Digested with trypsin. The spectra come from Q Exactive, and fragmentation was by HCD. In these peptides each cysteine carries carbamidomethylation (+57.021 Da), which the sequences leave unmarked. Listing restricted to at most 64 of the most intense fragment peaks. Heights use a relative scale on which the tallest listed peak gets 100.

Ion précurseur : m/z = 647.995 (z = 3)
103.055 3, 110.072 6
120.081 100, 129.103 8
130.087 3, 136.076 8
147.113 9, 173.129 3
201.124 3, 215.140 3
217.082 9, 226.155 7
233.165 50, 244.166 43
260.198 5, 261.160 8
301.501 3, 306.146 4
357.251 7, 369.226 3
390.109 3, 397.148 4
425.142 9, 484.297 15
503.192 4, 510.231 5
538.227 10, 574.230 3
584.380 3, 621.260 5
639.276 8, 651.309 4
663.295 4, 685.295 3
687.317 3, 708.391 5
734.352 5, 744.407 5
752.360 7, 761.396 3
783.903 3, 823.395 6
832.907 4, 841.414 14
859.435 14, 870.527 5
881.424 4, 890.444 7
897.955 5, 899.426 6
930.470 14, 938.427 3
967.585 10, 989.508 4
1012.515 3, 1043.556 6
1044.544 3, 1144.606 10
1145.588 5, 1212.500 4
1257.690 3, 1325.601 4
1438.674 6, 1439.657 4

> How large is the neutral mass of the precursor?
The m/z less the proton mass (1.00728), all multiplied by 3, is 1940.963 Da.

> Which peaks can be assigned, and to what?
110.072	immonium H
120.081	immonium F
129.103	y1-H2O
130.087	y1-NH3
147.113	y1
215.140	int. LT
226.155	y2-H2O
233.165	a2
244.166	y2
261.160	b2
357.251	y3
390.109	int. DCN
425.142	int. DGDH
503.192	int. DCNL
584.380	y5
685.295	b6
744.407	y6
783.903	y14++
832.907	y15-NH3++
841.414	y15++
859.435	y7
881.424	b8-H2O
897.955	y16++
899.426	b8
930.470	y8
1012.515	b9
1043.556	y9
1144.606	y10
1257.690	y11

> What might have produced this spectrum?
FLDGDHLTLADCNLLPK 0.99

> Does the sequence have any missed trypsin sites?
Zero missed sites.

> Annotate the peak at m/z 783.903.
Ion: y14++. m/z: 783.903. Corresponds to the last 14 residues (GDHLTLADCNLLPK), charge 2+.